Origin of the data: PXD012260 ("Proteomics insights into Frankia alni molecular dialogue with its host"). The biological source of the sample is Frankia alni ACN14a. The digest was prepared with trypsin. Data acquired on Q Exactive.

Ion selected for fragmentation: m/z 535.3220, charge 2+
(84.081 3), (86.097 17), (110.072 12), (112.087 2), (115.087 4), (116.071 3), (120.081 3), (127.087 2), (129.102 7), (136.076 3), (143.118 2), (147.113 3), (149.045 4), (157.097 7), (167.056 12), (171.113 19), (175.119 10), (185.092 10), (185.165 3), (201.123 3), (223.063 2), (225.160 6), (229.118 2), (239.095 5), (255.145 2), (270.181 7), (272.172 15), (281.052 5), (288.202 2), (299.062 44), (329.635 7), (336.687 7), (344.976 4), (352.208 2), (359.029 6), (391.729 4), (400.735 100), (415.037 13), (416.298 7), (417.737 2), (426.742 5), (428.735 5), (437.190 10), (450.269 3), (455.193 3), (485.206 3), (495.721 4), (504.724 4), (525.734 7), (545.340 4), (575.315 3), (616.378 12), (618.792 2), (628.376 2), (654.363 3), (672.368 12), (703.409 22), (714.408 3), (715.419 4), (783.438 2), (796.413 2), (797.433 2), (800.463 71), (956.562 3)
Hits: {"LGVPSAEIRK": 0.99}
Elemental formula: C47H84N14O14
Error: +0.3 ppm
Explained intensity: 55%
Backbone bonds with an ion: 8 of 9
Precursor neutral mass: 1068.629 Da
Order not fixed by the main ion series: I8-R9
Fragment ions:
(84.081 3) imm. K-17, (86.097 17) imm. L/I, (110.072 12) ?, (112.087 2) imm. R-17, (115.087 4) ?, (116.071 3) ?, (120.081 3) ?, (127.087 2) ?, (129.102 7) y1-18, (136.076 3) ?, (143.118 2) a2, (147.113 3) y1, (149.045 4) ?, (157.097 7) int(GV), (167.056 12) ?, (171.113 19) b2, (175.119 10) ?, (185.092 10) int(PS), (185.165 3) ?, (201.123 3) ?, (223.063 2) ?, (225.160 6) ?, (229.118 2) ?, (239.095 5) ?, (255.145 2) ?, (270.181 7) b3, (272.172 15) ?, (281.052 5) ?, (288.202 2) ?, (299.062 44) ?, (329.635 7) ?, (336.687 7) ?, (344.976 4) ?, (352.208 2) y6^2, (359.029 6) ?, (391.729 4) y7-18^2, (400.735 100) y7^2, (415.037 13) ?, (416.298 7) y3, (417.737 2) ?, (426.742 5) ?, (428.735 5) ?, (437.190 10) ?, (450.269 3) y8^2, (455.193 3) ?, (485.206 3) ?, (495.721 4) ?, (504.724 4) ?, (525.734 7) ?, (545.340 4) y4, (575.315 3) ?, (616.378 12) y5, (618.792 2) ?, (628.376 2) ?, (654.363 3) ?, (672.368 12) ?, (703.409 22) y6, (714.408 3) ?, (715.419 4) ?, (783.438 2) y7-17, (796.413 2) ?, (797.433 2) ?, (800.463 71) y7, (956.562 3) y9